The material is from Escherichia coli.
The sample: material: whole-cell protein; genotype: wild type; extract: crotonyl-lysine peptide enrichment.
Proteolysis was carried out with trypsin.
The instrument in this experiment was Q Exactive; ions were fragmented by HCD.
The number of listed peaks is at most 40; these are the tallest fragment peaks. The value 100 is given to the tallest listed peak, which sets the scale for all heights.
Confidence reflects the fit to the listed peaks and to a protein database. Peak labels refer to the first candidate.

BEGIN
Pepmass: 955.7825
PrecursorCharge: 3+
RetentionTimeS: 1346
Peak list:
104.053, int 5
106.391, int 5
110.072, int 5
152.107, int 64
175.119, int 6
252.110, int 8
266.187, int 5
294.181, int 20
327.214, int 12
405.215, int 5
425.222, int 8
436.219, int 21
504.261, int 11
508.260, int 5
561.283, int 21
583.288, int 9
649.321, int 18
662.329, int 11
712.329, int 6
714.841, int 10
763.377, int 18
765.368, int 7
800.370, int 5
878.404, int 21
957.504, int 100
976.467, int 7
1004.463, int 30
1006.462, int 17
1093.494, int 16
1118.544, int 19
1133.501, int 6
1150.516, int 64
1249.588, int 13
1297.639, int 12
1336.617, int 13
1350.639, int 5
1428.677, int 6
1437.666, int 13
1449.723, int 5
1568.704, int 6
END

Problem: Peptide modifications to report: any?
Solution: Yes, the following: carbamidomethylation on C8 and crotonylation on K11.

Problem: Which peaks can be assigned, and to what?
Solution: 175.119 y1 +R, 504.261 y4 +PMT, 561.283 y5 +G, 662.329 y6 +T, 763.377 y7 +T, 878.404 y8 +D, 1006.462 y9 +Q, 1093.494 y10 +S, 1150.516 y11 +G, 1249.588 y12 +V, 1336.617 y13 +S, 1437.666 y14 +T, 1568.704 y15 +M, 327.214 b3 +GIR, 1004.463 b9, 1297.639 b11 +PK[Crotonyl], 649.321 b11++, 1428.677 b12 +M, 714.841 b12++, 765.368 b13++ +T, 800.370 b14-NH3++, 976.467 a9, 266.187 internal PK[Crotonyl]-CO, 294.181 internal PK[Crotonyl], 425.222 internal PK[Crotonyl]M, 104.053 imm(M)

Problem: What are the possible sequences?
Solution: GIRPGAYC[Carbamidomethyl]EPK[Crotonyl]MTSVGSQDTTGPMTR (confident)

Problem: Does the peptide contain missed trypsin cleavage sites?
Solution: No missed sites.

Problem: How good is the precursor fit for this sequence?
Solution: Against the calculated m/z of 955.7825, the error is 0.0 ppm.

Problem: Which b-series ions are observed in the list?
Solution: b3, b9, b11, b12 and b13.

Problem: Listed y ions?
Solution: y1, y4, y5, y6, y7, y8, y9, y10, y11, y12, y13, y14 and y15.